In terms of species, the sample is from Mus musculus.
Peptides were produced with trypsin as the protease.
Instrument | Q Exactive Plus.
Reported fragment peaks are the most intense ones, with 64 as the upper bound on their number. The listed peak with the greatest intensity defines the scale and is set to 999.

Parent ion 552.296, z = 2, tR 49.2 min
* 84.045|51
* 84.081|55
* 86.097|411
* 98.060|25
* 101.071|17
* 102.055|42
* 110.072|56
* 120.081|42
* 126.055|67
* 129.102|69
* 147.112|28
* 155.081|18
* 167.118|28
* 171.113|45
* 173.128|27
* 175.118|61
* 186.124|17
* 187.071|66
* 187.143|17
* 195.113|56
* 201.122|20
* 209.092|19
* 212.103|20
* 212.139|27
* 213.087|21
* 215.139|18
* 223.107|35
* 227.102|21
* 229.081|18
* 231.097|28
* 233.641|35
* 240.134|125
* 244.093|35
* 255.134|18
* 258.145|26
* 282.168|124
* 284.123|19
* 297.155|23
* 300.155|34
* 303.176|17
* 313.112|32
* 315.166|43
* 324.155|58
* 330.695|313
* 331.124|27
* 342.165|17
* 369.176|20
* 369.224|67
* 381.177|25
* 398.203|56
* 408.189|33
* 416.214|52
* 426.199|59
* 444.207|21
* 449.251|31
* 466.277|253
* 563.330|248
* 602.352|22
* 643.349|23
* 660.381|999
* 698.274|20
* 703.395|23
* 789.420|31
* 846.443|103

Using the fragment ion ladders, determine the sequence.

Precursor m/z 552.296 at 2+ works out to 1102.577 Da neutral mass.

Starting from water plus a proton (19.018), the y series reads from the C-terminus:
y1 175.118: +156.100 = R
y3 369.224: +194.106 = a gap consistent with P + P
y4 466.277: +97.053 = P
y5 563.330: +97.053 = P
y6 660.381: +97.051 = P
y7 789.420: +129.039 = E
y8 846.443: +57.023 = G
Spacing between the final y ion and MH+: 257.14 = a gap that could be E + K, or R + T

b ions: N-terminus first, starting mass one proton (1.007):
b? 258.145: +257.138 = a gap that could be E + K, or R + T
b? 315.166: +57.021 = G
b? 444.207: +129.041 = E

Sequence with mass gaps: {257.138}GEPPP{194.106}R.

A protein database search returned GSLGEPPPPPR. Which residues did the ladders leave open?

The gap of 257.138 is GSL, calculated 257.138.
The gap of 194.106 is PP, calculated 194.106.
Whole peptide: calculated 1102.577 Da, measured 1102.577.

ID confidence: 99%
Annotated peaks:
m/z 660.381: y6
m/z 86.097: L/I immonium
m/z 330.695: y6++
m/z 466.277: y4
m/z 563.330: y5
m/z 240.134: b3-H2O
m/z 282.168: y5++
m/z 846.443: y8
m/z 369.224: y3
m/z 187.071: internal GE
m/z 175.118: y1
m/z 426.199: b5-H2O
m/z 324.155: internal EPP
m/z 195.113: internal PP
m/z 416.214: a5
m/z 84.045: E-H2O immonium
m/z 171.113: internal LG
m/z 315.166: b4
m/z 102.055: E immonium
m/z 300.155: internal LGE
m/z 449.251: y4-NH3
m/z 789.420: y7
m/z 167.118: internal PP-CO
m/z 173.128: internal SL-CO
m/z 258.145: b3
m/z 381.177: internal GEPP
m/z 297.155: b4-H2O
m/z 643.349: y6-NH3
m/z 227.102: internal EP
m/z 444.207: b5
m/z 201.122: internal SL
m/z 209.092: internal EP-H2O
m/z 284.123: internal GEP